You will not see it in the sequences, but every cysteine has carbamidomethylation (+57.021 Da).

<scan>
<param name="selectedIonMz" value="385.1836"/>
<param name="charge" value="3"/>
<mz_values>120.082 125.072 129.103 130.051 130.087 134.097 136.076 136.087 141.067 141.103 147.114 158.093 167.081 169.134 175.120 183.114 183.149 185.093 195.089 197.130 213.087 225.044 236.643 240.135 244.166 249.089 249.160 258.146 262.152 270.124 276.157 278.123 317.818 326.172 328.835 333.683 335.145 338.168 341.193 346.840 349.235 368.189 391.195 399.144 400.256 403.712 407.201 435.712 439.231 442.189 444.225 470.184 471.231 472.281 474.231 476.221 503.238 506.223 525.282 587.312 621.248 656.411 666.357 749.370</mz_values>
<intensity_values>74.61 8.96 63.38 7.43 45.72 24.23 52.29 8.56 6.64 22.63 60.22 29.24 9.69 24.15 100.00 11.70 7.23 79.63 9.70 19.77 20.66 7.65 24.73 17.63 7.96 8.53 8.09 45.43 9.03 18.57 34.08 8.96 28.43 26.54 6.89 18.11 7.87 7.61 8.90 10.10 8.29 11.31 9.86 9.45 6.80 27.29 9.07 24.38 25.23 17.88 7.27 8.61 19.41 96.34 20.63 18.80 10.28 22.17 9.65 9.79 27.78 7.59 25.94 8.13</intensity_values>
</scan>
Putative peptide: DPAGM[Oxidation]GHPVEK
Match probability: 99%
Elemental formula: C48H76N14O17S
Theoretical neutral mass: 1152.5234 Da
Error: +4.9 ppm
Share of listed intensity explained: 46%
Bond coverage: 8 of 10
Measured neutral mass: 1152.529 Da
Order taken from the database: G6-H7, P8-V9
Peak annotations:
472.281 y4+
185.093 a2+
129.103 y1-H2O+
147.114 y1+
130.087 y1-NH3+
258.146 y2-H2O+
276.157 y2+
403.712 y8-CH4SO++
326.172 int PVE
666.357 y6+
439.231 y9-CH4SO++
236.643 y4++
435.712 y8++
213.087 b2+
471.231 y9++
333.683 y6++
346.840 y10+++
399.144 int GM[Oxidation]GH
407.201 y7++

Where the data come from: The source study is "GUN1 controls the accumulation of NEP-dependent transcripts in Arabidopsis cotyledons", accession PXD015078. Sample origin: Arabidopsis thaliana. Sample details: strain: Col-0; genotype: wild type; material: seedlings (cotyledons); treatment: lincomycin; time: 6 days after sowing; extract: soluble protein fraction. For digestion, trypsin was used. Instrument for these spectra: Q Exactive.